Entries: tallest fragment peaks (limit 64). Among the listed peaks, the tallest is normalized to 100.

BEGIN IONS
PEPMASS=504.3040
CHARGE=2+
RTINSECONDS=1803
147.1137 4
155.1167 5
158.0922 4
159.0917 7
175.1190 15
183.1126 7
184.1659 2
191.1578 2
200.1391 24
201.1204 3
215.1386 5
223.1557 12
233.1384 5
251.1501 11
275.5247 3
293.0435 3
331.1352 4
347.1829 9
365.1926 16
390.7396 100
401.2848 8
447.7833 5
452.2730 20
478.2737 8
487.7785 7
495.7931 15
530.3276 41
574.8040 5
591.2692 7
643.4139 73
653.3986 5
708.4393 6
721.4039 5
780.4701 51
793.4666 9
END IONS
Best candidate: NLHIEILR
Conf.: 0.99
Next best: n/a
Mods: none | Monoisotopic mass: 1006.5924 Da | Matched intensity: 76% | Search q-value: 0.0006 | Measured neutral mass: 1006.593 Da | Residues whose order the peaks leave open: N1-L2
Assignments: 158.0922 = y1-17, 175.1190 = y1, 200.1391 = a2, 223.1557 = LH-28 internal, 251.1501 = LH internal, 347.1829 = b3-18, 365.1926 = b3, 390.7396 = y6^2+, 401.2848 = y3, 478.2737 = b4, 495.7931 = prec-17^2+, 530.3276 = y4, 643.4139 = y5, 780.4701 = y6

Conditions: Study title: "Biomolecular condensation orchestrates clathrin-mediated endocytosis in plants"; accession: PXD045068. Species sampled: Arabidopsis thaliana. Digest: trypsin. MS used: Q Exactive.